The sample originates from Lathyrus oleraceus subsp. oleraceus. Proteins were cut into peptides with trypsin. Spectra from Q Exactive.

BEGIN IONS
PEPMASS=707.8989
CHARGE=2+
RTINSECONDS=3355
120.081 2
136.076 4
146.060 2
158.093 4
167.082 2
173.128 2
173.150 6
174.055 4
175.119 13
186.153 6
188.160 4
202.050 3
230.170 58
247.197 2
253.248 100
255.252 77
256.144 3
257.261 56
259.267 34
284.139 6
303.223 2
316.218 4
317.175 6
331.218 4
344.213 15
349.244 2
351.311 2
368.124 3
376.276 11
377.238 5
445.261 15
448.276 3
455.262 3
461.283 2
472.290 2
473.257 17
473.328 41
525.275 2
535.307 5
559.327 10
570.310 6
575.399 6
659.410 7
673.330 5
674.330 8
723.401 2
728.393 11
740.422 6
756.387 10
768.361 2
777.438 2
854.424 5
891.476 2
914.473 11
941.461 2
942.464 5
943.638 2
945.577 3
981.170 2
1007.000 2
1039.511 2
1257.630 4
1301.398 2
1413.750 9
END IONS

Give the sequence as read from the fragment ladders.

The precursor, m/z 707.8989 with charge state 2+, has neutral mass 1413.783 Da.

y-ion ladder, read starting at the C-terminus, from H2O plus a proton (19.018):
y1 376.276: +357.258 = K(+229.16)
y2 473.328: +97.052 = P
y3 659.410: +186.082 = W
Taking the last y ion from MH+ leaves 755.38 = a gap that this step does not resolve

Here is the b series, read from the N-terminus and starting from a proton (1.007):
b1 344.213: +343.206 = N with the terminal +229.16
b2 473.257: +129.044 = E
b3 570.310: +97.053 = P
b4 756.387: +186.077 = W
b5 942.464: +186.077 = W
b6 1039.511: +97.047 = P
What remains between the final b ion and the whole peptide (MH+, less water)? 357.27 = K(+229.16)

The matched sequence, [+229.1629]-NEPWWPK[+229.1629], has a theoretical mass of 1413.781 Da.

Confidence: 99%
Fragment ions: {"intact tag": 230.17, "a_1": 316.22, "b_1": 344.21, "y_1": 376.28, "a_2": 445.26, "b_2": 473.26, "y_2": 473.33, "b_3": 570.31, "y_3": 659.41, "a_4": 728.39, "b_4": 756.39, "a_5": 914.47, "b_5": 942.46, "b_6": 1039.51}